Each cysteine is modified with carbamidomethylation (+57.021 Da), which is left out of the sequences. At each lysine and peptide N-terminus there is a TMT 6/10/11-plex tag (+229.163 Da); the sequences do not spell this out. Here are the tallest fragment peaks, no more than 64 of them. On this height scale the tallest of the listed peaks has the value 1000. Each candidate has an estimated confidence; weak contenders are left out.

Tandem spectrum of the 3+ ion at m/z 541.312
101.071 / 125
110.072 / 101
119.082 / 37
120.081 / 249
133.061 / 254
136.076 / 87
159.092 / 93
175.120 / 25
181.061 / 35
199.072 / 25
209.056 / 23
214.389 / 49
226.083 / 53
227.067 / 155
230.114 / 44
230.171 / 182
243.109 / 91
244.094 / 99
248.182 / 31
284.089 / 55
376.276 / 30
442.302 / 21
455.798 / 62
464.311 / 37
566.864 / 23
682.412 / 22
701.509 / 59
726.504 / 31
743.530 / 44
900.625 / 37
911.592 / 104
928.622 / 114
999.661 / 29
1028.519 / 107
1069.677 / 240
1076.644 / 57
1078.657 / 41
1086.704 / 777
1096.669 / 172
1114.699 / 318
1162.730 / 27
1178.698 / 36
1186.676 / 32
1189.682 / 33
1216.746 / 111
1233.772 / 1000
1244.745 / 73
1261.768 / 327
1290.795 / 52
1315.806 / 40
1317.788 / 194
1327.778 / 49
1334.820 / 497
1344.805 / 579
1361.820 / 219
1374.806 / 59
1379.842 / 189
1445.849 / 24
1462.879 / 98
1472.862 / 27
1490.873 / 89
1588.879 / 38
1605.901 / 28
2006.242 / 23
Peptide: KRPSWFTQN [95%]
Modifications: only the fixed ones | Molecular formula: C69[13C]8H118N18[15N]2O18 | Bond coverage: 4 of 8 | Species: Homo sapiens
Assignments: 101.071 immonium Q, 120.081 immonium F, 133.061 y1, 159.092 immonium W, 230.171 cleaved tag, 243.109 y2-H2O, 244.094 y2-NH3, 455.798 b4-NH3^2+, 464.311 b4^2+, 726.504 b2-NH3, 743.530 b2, 1096.669 b5-NH3, 1344.805 b7-NH3, 1361.820 b7, 1472.862 b8-NH3

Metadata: Organism: Homo sapiens. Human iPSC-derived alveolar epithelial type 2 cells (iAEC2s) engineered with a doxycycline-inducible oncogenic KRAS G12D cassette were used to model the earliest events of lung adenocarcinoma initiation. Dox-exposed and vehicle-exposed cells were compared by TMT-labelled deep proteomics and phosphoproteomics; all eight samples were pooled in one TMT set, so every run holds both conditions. Sample details: strain: iPSC line with NKX2-1 GFP and SFTPC tdTomato reporters; material: iPSC-derived alveolar epithelial type 2 cells; genotype: doxycycline-inducible KRAS G12D in AAVS1; extract: whole proteome; tmt mix: doxycycline vs vehicle. Proteolysis was carried out with trypsin. The spectra were recorded on Q Exactive HF-X. The software merged each recognised isotope cluster into one peak at charge 1.